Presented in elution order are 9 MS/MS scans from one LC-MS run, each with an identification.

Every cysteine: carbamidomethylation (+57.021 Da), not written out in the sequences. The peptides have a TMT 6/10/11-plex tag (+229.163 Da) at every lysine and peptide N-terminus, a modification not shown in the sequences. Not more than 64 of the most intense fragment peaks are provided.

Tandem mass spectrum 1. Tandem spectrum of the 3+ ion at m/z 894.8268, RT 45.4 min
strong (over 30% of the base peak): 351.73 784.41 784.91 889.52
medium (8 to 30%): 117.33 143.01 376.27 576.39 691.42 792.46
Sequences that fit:
* KDYLTGDNSDIIPTDTVK	probable, 90%
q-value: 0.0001
Protein: Uricase (uox, Q6DG85)
Observed mass: 2681.459 Da
Fragment ions: [(351.73, "b2²⁺"), (376.27, "y1"), (576.39, "y3"), (691.42, "y4"), (784.41, "b10²⁺"), (784.91, "b10²⁺ isotope"), (792.46, "y5"), (889.52, "y6")]

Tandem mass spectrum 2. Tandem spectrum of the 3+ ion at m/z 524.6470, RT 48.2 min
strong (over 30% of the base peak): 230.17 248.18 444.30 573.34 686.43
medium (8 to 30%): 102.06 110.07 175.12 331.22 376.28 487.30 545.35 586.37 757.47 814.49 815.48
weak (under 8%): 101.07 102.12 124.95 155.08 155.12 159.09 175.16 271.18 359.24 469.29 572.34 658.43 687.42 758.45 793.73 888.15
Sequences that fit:
* TIELAGATVQAIR	secure, 99%
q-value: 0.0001
Protein: Dimethylglycine dehydrogenase, mitochondrial (dmgdh, A0AC58IBU5)
Observed mass: 1570.919 Da
Fragment ions: [(101.07, "imm(Q)"), (102.06, "imm(E)"), (175.12, "y1"), (230.17, "cleaved tag"), (271.18, "y2-NH3"), (331.22, "b1"), (359.24, "y3"), (444.30, "b2"), (469.29, "y4-H2O"), (487.30, "y4"), (545.35, "a3"), (573.34, "b3"), (586.37, "y5"), (658.43, "a4"), (686.43, "b4"), (687.42, "y6"), (757.47, "b5"), (758.45, "y7"), (814.49, "b6"), (815.48, "y8")]

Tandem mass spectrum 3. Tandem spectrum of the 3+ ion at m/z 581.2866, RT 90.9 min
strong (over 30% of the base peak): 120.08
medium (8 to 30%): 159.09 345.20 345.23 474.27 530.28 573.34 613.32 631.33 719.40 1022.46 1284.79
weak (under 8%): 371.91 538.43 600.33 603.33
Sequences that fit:
* DQGTFEDFVEGLR	secure, 99%
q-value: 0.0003
Observed mass: 1740.838 Da
Fragment ions: [(120.08, "imm(F)"), (345.20, "b1"), (345.23, "y3"), (474.27, "y4"), (530.28, "b3"), (573.34, "y5"), (603.33, "a4"), (613.32, "b4-H2O"), (631.33, "b4"), (1022.46, "b7")]

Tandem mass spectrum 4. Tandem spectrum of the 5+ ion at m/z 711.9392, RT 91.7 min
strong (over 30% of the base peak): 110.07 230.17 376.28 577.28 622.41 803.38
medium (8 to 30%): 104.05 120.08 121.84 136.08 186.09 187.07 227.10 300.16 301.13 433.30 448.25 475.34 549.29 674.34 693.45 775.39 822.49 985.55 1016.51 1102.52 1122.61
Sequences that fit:
* MSEPEIDALMQGQEDENGMVHYEAFVK	probable, 90%
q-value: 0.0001
Protein: Fast skeletal muscle myosin light polypeptide 3 (mylz3, Q9I8U7)
Observed mass: 3554.660 Da
Fragment ions: [(104.05, "imm(M)"), (110.07, "imm(H)"), (120.08, "imm(F)"), (136.08, "imm(Y)"), (186.09, "internal QG"), (187.07, "internal DA"), (227.10, "internal EP"), (230.17, "cleaved tag"), (300.16, "internal IDA"), (301.13, "internal HY"), (376.28, "y1"), (448.25, "b2"), (475.34, "y2"), (549.29, "a3"), (577.28, "b3"), (622.41, "y3"), (674.34, "b4"), (693.45, "y4"), (775.39, "a5"), (803.38, "b5"), (822.49, "y5"), (985.55, "y6"), (1102.52, "b8"), (1122.61, "y7")]

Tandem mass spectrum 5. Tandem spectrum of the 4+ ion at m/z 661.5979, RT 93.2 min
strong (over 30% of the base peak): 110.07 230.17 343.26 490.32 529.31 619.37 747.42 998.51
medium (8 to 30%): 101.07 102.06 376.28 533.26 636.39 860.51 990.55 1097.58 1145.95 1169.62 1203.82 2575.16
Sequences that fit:
* LFEQLEAETGQAVGFHQPGSIR	probable, 90%
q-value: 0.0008
Protein: Dimethylglycine dehydrogenase, mitochondrial (dmgdh, A0AC58IBU5)
Observed mass: 2642.362 Da
Fragment ions: [(101.07, "imm(Q)"), (102.06, "imm(E)"), (110.07, "imm(H)"), (230.17, "cleaved tag"), (343.26, "b1"), (490.32, "b2"), (529.31, "y5"), (619.37, "b3"), (747.42, "b4"), (860.51, "b5"), (998.51, "y9"), (1097.58, "y10")]

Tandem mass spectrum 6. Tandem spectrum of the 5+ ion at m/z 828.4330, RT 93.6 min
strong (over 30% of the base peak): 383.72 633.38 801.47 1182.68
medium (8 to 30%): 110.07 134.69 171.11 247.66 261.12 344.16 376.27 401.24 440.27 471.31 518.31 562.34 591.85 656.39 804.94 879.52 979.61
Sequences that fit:
* LQHGTIVGFPNSQPYEGNILEAQCDILIPAAGEK	probable, 90%
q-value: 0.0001
Protein: glutamate dehydrogenase [NAD(P)(+)] (glud1b, Q6P3L9)
Observed mass: 4137.129 Da
Fragment ions: [(110.07, "imm(H)"), (261.12, "internal PY"), (376.27, "y1"), (383.72, "b5²⁺"), (401.24, "y6²⁺"), (440.27, "b6²⁺"), (471.31, "b2"), (518.31, "b8²⁺"), (562.34, "y3"), (591.85, "b9²⁺"), (633.38, "y4"), (801.47, "y6"), (804.94, "b13²⁺"), (879.52, "b6"), (1182.68, "b9")]

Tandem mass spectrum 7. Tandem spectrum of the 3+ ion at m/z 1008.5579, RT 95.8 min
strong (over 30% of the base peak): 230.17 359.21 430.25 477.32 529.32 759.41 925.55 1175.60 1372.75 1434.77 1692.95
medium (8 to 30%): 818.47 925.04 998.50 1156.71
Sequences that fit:
* EAVETLTSDPLYYRPVAIALDTK	probable, 90%
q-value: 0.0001
Protein: Pyruvate kinase (pklr, Q7SXK3)
Observed mass: 3022.652 Da
Fragment ions: [(230.17, "cleaved tag"), (359.21, "b1"), (430.25, "b2"), (477.32, "y2"), (529.32, "b3"), (759.41, "b5"), (925.04, "y14²⁺"), (1156.71, "y9"), (1175.60, "b9")]

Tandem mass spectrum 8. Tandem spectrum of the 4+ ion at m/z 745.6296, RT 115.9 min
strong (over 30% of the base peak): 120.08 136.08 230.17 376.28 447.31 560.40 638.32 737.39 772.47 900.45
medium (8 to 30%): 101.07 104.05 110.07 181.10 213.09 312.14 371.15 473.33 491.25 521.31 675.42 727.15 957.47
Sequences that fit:
* CTFVYGTPTMYIDMLGQPDLAK	probable, 90%
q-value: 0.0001
Protein: Medium-chain acyl-CoA ligase ACSF2, mitochondrial (acsf2, Q0P4F7)
Observed mass: 2978.489 Da
Fragment ions: [(101.07, "imm(Q)"), (104.05, "imm(M)"), (120.08, "imm(F)"), (136.08, "imm(Y)"), (213.09, "internal PD"), (230.17, "cleaved tag"), (376.28, "y1"), (447.31, "y2"), (491.25, "b2"), (560.40, "y3"), (638.32, "b3"), (675.42, "y4"), (737.39, "b4"), (772.47, "y5"), (900.45, "b5"), (957.47, "b6")]

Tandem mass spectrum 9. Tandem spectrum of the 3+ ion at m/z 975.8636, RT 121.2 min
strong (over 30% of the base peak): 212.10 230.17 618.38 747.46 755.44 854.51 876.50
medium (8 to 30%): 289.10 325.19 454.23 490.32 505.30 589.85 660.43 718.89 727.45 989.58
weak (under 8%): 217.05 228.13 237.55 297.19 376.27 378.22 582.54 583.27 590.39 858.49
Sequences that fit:
* FQLHVPNLEELCQVLESGLNK	secure, 99%
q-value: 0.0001
Protein: Ester hydrolase C11orf54 homolog (zgc:85789, Q6NWE0)
Observed mass: 2924.569 Da
Fragment ions: [(212.10, "internal PN"), (228.13, "internal NL"), (230.17, "cleaved tag"), (289.10, "internal CQ"), (325.19, "internal PNL"), (376.27, "y1"), (378.22, "b4²⁺"), (454.23, "internal PNLE"), (490.32, "y2"), (505.30, "b2"), (583.27, "internal PNLEE"), (589.85, "b8²⁺"), (590.39, "a3"), (618.38, "b3"), (660.43, "y4"), (718.89, "b10²⁺"), (727.45, "a4"), (747.46, "y5"), (755.44, "b4"), (854.51, "b5"), (858.49, "y6-H2O"), (876.50, "y6"), (989.58, "y7")]

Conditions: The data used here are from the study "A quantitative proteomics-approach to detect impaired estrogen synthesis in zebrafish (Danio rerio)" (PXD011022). The sample analysed here came from Danio rerio. Sample conditions: material: liver; time: 21 days exposure. Digestion: trypsin. Data were collected on Q Exactive.